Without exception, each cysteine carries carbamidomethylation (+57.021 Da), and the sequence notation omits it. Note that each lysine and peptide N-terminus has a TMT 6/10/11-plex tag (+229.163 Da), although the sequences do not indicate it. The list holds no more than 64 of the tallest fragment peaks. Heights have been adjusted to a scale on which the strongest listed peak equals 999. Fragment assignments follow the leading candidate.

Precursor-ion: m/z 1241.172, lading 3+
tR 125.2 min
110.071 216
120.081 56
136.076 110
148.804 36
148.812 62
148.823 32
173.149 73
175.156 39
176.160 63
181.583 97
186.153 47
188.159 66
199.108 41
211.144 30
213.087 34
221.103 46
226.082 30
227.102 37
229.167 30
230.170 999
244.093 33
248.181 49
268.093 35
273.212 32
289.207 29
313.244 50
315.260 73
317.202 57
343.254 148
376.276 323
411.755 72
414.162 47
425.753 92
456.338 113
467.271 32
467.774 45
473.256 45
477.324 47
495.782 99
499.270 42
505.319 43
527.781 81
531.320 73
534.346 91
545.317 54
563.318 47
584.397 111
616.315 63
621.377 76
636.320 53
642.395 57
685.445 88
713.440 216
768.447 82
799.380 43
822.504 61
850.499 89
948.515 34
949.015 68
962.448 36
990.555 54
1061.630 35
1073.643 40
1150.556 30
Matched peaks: 230.170 -> cleaved tag, 376.276 -> y1, 713.440 -> b4, 110.071 -> imm H, 343.254 -> b1, 456.338 -> b2, 584.397 -> b3, 136.076 -> imm Y, 425.753 -> b5^2, 534.346 -> y3, 850.499 -> b5, 685.445 -> a4, 768.447 -> y5, 527.781 -> b7^2, 621.377 -> y4, 315.260 -> a1, 822.504 -> a5, 120.081 -> imm F, 990.555 -> b7-CH4SO, 477.324 -> y2, 499.270 -> b6^2
Interpretation: IIQEHM[Oxidation]GVY[Phospho]ASDFDEGEES[Phospho]ES[Phospho]DFSGTK, 25%; else IIQEHM[Oxidation]GVYAS[Phospho]DFDEGEES[Phospho]ES[Phospho]DFSGTK, 20%; else IIQEHM[Oxidation]GVY[Phospho]AS[Phospho]DFDEGEES[Phospho]ESDFSGTK, 20%; else IIQEHM[Oxidation]GVY[Phospho]AS[Phospho]DFDEGEESES[Phospho]DFSGTK, 20%
The site of the modification is ambiguous.
Protein: HECT-type E3 ubiquitin transferase (PF3D7_0704600, C0H4K6)
Residues: 120-146
Species: Plasmodium falciparum

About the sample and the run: Sample organism: Plasmodium falciparum 3D7. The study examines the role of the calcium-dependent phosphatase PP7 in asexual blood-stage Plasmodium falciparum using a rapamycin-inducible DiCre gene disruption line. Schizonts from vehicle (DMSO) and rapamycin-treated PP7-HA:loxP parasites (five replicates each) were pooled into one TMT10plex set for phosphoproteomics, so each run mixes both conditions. Experimental condition: strain: 3D7 DiCre PP7-HA:loxP; material: schizonts (saponin-lysed parasite pellet); medium: RPMI 1640 with Albumax II in human erythrocytes; extract: SMOAC phosphopeptide enrichment, basic reversed-phase fractionation; tmt channels: vehicle (DMSO) vs rapamycin-induced PP7 disruption, 5 each; fraction: fraction 4. The digest was prepared with trypsin. The measurements used Orbitrap Eclipse as the mass spectrometer and HCD for fragmentation.